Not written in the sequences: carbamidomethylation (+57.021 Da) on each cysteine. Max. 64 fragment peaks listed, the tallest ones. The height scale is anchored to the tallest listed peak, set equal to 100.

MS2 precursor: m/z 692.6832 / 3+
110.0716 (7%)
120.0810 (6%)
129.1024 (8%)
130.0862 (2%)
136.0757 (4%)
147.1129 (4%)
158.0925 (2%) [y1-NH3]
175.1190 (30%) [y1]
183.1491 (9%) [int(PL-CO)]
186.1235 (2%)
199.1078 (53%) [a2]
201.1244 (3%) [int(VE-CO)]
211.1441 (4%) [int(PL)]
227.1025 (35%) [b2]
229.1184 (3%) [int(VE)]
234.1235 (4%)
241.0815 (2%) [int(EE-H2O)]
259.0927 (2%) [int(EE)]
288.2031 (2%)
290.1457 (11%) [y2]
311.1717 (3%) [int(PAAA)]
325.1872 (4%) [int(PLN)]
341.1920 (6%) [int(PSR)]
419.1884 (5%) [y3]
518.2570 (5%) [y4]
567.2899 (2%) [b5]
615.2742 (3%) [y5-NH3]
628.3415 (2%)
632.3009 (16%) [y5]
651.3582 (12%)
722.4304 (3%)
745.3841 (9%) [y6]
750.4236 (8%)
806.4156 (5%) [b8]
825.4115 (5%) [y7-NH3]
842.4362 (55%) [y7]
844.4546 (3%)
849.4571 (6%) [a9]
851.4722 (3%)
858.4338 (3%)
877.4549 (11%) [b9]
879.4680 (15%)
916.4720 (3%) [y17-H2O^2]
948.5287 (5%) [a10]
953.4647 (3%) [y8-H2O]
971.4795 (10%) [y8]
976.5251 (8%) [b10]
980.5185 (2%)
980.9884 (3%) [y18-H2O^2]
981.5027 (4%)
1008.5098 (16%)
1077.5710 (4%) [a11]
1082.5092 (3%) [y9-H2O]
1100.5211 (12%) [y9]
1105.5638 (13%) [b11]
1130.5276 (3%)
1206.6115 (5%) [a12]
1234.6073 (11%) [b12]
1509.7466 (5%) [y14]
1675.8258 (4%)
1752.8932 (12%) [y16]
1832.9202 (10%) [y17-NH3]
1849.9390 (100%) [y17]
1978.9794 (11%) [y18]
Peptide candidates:
1. PEPSRPAAAVEEPLNVEDR	0.99
PTMs: none | Formula: C88H142N26O32 | Calculated mass: 2075.0283 Da | Backbone bonds with an ion: 15 of 18

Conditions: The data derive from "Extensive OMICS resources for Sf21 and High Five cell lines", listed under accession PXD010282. Species in the dataset: Spodoptera frugiperda and Trichoplusia ni. Experimental condition: strain: Sf21; material: cells; extract: tryptic peptides, high pH reversed-phase prefractionated; method: MaxQuant Andromeda peak list, HCD FTMS. The proteins had been digested by trypsin. Peaks come from MaxQuant's processed lists, in which most multiply charged fragments are given as 1+.